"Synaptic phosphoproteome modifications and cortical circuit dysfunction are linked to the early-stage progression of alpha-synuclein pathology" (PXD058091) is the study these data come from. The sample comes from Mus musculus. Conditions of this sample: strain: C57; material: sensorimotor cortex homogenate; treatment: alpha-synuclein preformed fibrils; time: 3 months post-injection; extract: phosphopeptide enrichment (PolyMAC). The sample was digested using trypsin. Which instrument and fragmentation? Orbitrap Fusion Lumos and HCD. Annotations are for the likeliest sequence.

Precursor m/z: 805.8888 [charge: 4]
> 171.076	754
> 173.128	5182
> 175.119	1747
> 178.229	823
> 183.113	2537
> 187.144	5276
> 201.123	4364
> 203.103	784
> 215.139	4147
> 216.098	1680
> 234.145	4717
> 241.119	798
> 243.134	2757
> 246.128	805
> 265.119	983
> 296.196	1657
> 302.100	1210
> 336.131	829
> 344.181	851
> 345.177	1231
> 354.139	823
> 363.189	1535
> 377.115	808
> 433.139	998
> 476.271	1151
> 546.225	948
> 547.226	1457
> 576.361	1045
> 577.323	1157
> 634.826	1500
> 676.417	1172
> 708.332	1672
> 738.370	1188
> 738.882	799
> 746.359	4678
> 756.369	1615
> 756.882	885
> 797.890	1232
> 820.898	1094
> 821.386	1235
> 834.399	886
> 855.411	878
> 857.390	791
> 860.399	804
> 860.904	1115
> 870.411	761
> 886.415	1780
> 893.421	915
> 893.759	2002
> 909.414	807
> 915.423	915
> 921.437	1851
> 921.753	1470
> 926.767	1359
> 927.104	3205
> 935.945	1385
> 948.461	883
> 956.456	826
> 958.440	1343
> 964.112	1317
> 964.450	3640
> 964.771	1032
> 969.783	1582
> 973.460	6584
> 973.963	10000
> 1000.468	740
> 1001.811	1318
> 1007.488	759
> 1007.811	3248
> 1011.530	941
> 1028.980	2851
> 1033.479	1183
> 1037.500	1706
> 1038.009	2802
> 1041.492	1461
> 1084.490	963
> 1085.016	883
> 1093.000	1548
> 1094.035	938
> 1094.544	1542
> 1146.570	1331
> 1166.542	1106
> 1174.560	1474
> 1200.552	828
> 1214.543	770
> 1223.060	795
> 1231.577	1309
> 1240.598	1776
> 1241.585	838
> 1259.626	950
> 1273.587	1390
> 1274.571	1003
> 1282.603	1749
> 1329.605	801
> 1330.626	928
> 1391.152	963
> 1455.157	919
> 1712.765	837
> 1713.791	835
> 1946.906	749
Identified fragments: [(173.128, "a2"), (183.113, "b2-H2O"), (201.123, "b2"), (234.145, "y2"), (296.196, "b3-H2O"), (344.181, "int TLE"), (345.177, "y3-H2O"), (363.189, "y3"), (377.115, "int TDC(cam)"), (476.271, "y4"), (577.323, "y5"), (738.370, "y12^2"), (821.386, "y20^3"), (857.390, "b8-NH3"), (860.399, "y14^2"), (860.904, "y14^2 13C"), (926.767, "y23^3"), (927.104, "y23^3 13C"), (948.461, "y8"), (964.450, "y16-H2O^2"), (969.783, "y24^3"), (973.460, "y16^2"), (973.963, "y16^2 13C"), (1007.488, "y25^3"), (1028.980, "y17-NH3^2"), (1037.500, "y17^2"), (1038.009, "y17^2 13C"), (1094.035, "y18^2"), (1094.544, "y18^2 13C"), (1223.060, "y20-NH3^2"), (1231.577, "y20^2"), (1273.587, "y21-NH3^2"), (1330.626, "y22-NH3^2")]
Suggested sequence: VTLETNTDC(cam)LKPEEDRNKENQETLESK
Estimated confidence: firm, 99%
Formula: C131H218N38O54S | Matched intensity: 45% | Backbone bonds with an ion: 14 of 26 | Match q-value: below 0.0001 | From protein: STE20-like serine/threonine-protein kinase (Slk, O54988) | Position in protein: 454-480 | Taxon: Mus musculus | Order not shown by the fragments: V1-T2, T5-T7, D8-C9, P12-E13, E14-D15, R16-E19, N20-E22, S26-K27